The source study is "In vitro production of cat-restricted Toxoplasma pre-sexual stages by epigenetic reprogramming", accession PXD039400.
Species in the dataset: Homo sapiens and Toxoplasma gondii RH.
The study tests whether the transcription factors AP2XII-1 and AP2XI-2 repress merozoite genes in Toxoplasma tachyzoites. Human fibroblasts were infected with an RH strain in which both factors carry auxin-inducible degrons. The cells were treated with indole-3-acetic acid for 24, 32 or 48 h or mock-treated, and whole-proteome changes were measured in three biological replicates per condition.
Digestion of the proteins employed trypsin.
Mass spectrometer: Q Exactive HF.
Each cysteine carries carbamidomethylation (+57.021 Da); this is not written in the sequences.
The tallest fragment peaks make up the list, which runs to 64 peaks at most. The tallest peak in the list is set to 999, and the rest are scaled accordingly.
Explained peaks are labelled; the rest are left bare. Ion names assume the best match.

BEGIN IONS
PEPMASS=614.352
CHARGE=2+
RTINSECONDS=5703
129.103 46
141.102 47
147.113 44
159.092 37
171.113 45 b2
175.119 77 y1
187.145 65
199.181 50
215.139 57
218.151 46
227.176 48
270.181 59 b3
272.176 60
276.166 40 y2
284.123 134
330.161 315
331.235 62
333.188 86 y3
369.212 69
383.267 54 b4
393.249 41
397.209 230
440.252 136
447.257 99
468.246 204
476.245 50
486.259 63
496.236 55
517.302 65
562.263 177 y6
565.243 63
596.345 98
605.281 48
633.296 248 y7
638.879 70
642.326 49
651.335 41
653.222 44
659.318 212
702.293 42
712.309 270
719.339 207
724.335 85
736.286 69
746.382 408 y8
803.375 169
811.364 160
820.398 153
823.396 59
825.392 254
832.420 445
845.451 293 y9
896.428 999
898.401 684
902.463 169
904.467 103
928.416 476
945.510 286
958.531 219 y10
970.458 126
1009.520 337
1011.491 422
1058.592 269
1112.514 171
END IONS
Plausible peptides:
1. VAVLVLAGGDGTR	0.90
PTMs: none
Calculated monoisotopic mass: 1226.6983 Da
Explained intensity: 17%
Source protein: UDP-N-acetylglucosamine diphosphorylase (BN1205_081490, B9QEV9)
Order not fixed by the main ion series: V1-A2, G8-D10